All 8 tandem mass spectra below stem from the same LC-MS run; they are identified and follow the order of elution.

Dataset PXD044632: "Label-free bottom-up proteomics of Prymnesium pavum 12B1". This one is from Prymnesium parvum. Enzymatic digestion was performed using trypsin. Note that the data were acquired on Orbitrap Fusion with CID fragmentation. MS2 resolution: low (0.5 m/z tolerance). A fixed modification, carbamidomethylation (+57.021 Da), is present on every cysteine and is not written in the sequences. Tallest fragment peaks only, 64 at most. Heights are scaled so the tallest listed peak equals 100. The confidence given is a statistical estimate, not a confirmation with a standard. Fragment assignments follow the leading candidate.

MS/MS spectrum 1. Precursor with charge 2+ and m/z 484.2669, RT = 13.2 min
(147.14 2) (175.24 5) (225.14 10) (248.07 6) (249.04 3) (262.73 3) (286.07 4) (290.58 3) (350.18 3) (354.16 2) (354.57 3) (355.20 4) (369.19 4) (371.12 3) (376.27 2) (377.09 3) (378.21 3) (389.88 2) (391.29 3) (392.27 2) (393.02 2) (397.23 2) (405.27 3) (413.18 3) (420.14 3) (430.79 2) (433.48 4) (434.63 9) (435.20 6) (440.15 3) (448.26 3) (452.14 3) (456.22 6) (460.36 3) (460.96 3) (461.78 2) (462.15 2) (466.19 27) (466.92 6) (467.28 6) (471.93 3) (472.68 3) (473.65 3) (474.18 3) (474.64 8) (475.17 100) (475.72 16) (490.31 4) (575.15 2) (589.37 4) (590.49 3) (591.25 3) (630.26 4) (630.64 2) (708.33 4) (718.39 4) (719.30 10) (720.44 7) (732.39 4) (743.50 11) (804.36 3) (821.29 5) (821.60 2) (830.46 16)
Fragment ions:
147.14 → y1 +K
630.26 → y5
743.50 → y6 +L
830.46 → y7 +S
225.14 → b2 +HS
466.19 → b4 +LQ
708.33 → b6 +NQ
448.26 → b4-H2O
804.36 → b7-NH3
475.17 → p-H2O²⁺
Rank 1: HSLQNQLK - high
Mods: none | Molecular formula: C41H70N14O13 | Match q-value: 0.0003

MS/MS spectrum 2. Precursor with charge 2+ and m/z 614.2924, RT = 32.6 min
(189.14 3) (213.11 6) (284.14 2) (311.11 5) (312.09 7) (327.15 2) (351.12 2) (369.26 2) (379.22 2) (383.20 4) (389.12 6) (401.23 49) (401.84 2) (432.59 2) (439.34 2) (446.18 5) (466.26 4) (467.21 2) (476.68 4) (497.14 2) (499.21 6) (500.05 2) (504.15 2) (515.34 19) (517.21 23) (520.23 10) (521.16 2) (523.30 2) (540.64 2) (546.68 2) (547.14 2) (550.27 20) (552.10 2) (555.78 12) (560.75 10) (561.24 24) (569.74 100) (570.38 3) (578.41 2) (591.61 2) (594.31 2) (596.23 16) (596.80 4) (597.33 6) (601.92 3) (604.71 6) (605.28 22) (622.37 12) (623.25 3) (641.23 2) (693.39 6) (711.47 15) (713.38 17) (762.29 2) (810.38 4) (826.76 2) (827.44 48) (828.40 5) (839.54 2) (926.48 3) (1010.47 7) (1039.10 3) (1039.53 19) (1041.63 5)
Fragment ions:
189.14 → y2 +VA
401.23 → y4 +PD
515.34 → y5 +N
711.47 → y7 +PV
926.48 → y9 +SK
1041.63 → y10 +D
389.12 → b4
517.21 → b5 +K
713.38 → b7 +PV
827.44 → b8 +N
1039.53 → b10 +PD
520.23 → b10²⁺
383.20 → y4-H2O
693.39 → y7-H2O
284.14 → b3-H2O
499.21 → b5-H2O
596.23 → b6-H2O
810.38 → b8-NH3
569.74 → b11²⁺ or y11-H2O²⁺
605.28 → p-H2O²⁺
500.05 → b5-H2O+i
828.40 → b8+i
Rank 1: ADDSKPVNPDVA - high
Mods: none | Molecular formula: C51H82N14O21 | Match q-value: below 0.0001

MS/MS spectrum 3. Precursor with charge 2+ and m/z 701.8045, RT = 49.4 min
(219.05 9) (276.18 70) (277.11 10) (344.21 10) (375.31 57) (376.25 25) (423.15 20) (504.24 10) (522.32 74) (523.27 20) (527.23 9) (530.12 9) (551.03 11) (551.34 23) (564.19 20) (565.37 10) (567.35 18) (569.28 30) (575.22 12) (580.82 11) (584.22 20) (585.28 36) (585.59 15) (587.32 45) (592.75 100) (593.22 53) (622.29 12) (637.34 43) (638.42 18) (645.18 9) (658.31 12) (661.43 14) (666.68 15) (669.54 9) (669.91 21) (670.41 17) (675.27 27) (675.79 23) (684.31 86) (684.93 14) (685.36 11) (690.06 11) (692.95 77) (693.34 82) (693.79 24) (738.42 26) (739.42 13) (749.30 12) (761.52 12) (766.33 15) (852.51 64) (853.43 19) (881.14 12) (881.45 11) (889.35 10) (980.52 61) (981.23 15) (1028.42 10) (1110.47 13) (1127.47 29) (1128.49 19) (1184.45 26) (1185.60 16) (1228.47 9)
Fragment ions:
375.31 → y3 +VTR
522.32 → y4 +F
637.34 → y5 +D
738.42 → y6 +T
852.51 → y7 +N
980.52 → y8 +Q
1184.45 → y10 +GM(+15.99)
592.75 → y10²⁺
658.31 → y11²⁺ +M
219.05 → b2 +SM
423.15 → b4 +GM(+15.99)
551.34 → b5 +Q
766.33 → b7 +NT
881.45 → b8 +D
1028.42 → b9 +F
1228.47 → b11 +VT
749.30 → b7-NH3
276.18 → y2 or b3
1110.47 → b10-NH3 or y9-NH3
1127.47 → b10 or y9
692.95 → p-H2O²⁺
638.42 → y5+i
739.42 → y6+i
853.43 → y7+i
1185.60 → y10+i
Rank 1: SMGM(+15.99)QNTDFVTR - high
Mods: oxidation on M4 | Molecular formula: C56H91N17O21S2 | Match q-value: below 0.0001

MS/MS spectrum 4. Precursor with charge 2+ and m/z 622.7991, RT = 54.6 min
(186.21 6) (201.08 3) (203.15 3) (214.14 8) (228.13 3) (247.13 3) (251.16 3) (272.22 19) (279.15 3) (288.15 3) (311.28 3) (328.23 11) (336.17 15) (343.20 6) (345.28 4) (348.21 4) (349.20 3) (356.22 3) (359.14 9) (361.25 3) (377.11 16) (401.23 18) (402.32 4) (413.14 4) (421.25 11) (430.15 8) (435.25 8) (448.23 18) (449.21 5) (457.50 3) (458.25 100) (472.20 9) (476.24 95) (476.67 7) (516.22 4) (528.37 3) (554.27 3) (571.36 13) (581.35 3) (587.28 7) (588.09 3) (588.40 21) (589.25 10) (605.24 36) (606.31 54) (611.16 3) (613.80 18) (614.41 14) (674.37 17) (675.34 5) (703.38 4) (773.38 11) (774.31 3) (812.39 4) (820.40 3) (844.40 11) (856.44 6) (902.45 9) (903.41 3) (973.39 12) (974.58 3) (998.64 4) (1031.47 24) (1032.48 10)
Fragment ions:
272.22 → y2 +PR
401.23 → y3 +E
674.37 → y5 +CI
773.38 → y6 +V
902.45 → y7 +E
1031.47 → y8 +E
516.22 → y8²⁺
214.14 → b2 +NV
343.20 → b3 +E
472.20 → b4 +E
571.36 → b5 +V
844.40 → b7 +CI
973.39 → b8 +E
554.27 → b5-NH3
186.21 → a2
613.80 → p-H2O²⁺
402.32 → y3+i
675.34 → y5+i
774.31 → y6+i
903.41 → y7+i
974.58 → b8+i
1032.48 → y8+i
Rank 1: NVEEVCIEPR - high
Mods: only the fixed ones | Molecular formula: C51H85N15O19S | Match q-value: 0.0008

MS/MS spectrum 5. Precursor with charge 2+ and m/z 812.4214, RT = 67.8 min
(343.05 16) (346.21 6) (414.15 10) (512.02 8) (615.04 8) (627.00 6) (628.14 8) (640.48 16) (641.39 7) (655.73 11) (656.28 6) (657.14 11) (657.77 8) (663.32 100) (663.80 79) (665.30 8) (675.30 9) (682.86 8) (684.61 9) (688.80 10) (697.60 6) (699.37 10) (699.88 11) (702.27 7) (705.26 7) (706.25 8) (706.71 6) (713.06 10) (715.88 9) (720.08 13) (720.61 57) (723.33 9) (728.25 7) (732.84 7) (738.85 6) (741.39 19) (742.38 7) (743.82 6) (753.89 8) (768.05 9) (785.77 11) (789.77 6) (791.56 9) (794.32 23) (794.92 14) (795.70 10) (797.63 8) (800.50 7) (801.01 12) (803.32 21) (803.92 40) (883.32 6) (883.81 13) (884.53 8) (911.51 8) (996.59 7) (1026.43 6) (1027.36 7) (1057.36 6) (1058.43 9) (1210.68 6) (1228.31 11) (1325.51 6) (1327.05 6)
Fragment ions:
640.48 → y6
996.59 → y10
723.33 → b7-H2O or y7-H2O
741.39 → y7 or b7
883.81 → y9 or b9
803.92 → p-H2O²⁺
641.39 → y6+i
Rank 1: EQDIAAIAATGATHVR - fairly high
Mods: none | Molecular formula: C68H114N22O24 | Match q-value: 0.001

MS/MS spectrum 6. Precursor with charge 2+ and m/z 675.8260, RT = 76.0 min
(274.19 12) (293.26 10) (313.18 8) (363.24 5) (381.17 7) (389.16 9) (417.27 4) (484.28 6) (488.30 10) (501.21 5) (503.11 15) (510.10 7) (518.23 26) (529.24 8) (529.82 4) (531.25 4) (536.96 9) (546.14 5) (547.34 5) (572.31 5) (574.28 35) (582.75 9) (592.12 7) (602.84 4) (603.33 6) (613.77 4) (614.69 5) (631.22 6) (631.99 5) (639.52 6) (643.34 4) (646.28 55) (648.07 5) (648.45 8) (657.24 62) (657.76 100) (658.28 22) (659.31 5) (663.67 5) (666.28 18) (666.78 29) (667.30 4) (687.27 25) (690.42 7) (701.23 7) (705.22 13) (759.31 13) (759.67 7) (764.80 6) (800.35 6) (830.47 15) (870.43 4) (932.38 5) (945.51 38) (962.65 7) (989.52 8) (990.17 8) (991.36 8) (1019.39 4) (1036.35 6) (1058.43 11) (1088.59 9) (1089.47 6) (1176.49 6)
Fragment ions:
274.19 → y2 +VR
389.16 → y3 +D
518.23 → y4 +E
646.28 → y5 +Q
759.31 → y6 +I
830.47 → y7 +A
945.51 → y8 +D
1058.43 → y9 +I
529.82 → y9²⁺
293.26 → b2 +EY
592.12 → b5 +IDA
705.22 → b6 +I
1176.49 → b10
501.21 → y4-NH3
503.11 → b4-H2O
574.28 → b5-H2O
687.27 → b6-H2O
666.78 → p-H2O²⁺
Rank 1: EYIDAIQEDVR - high
Mods: none | Molecular formula: C58H91N15O22 | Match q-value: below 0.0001

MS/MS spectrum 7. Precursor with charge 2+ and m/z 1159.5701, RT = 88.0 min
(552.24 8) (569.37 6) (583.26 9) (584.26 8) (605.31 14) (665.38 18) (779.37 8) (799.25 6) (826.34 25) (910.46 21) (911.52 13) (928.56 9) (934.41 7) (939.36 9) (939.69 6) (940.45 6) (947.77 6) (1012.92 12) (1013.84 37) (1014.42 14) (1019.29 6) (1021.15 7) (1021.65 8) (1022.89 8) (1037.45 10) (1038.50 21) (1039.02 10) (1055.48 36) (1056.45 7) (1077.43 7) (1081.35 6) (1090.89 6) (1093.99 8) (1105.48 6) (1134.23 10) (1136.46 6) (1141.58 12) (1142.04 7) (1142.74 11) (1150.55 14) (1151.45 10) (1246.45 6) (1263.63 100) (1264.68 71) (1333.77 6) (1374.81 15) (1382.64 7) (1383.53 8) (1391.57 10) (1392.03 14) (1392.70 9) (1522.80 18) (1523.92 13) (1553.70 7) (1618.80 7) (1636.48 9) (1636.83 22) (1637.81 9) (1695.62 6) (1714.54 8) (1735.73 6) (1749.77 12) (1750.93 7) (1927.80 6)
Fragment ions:
583.26 → y5
826.34 → y7 +NE
939.36 → y8 +I
1263.63 → y11 +PQV
1391.57 → y12 +Q
1522.80 → y13 +M
1636.83 → y14 +N
1749.77 → y15 +L
1039.02 → y18²⁺ +AQQ
569.37 → b5
1055.48 → b9
1735.73 → b15
1021.65 → y9-NH3
1246.45 → y11-NH3
1618.80 → y14-H2O
552.24 → b5-NH3
665.38 → b6-NH3
779.37 → b7-NH3
910.46 → b8-NH3
1037.45 → b9-H2O
1038.50 → y9 or b9-NH3
1150.55 → p-H2O²⁺
911.52 → b8-NH3+i
1056.45 → b9+i
1264.68 → y11+i
1523.92 → y13+i
1637.81 → y14+i
1750.93 → y15+i
Rank 1: QLAQQLNMQPQVINEYESGK - high
Mods: none | Molecular formula: C99H160N28O34S | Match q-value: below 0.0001

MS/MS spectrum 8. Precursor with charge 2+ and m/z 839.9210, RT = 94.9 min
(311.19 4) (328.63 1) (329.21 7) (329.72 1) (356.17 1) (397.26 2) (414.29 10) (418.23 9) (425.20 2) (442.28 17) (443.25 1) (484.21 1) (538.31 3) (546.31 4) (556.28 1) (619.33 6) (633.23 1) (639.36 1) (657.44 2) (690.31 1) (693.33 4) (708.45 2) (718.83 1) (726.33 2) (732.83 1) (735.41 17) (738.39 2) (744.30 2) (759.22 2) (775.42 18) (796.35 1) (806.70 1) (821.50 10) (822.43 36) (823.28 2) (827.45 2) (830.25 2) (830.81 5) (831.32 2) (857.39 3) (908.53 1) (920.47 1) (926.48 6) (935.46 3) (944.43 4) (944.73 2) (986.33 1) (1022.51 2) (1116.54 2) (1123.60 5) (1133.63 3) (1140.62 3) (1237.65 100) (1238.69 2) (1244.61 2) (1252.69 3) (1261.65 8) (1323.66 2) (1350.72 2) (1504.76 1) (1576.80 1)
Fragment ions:
735.41 → y5
822.43 → y6 +S
935.46 → y7 +I
1022.51 → y8 +S
1123.60 → y9 +T
1252.69 → y10 +E
775.42 → y13²⁺ +ILA
657.44 → b6
744.30 → b7 +S
857.39 → b8 +I
944.43 → b9 +S
538.31 → b5-H2O
726.33 → b7-H2O
926.48 → b9-H2O
823.28 → y6+i
Rank 1: EILAETSISPWYNR - high
Mods: none | Molecular formula: C76H115N19O24 | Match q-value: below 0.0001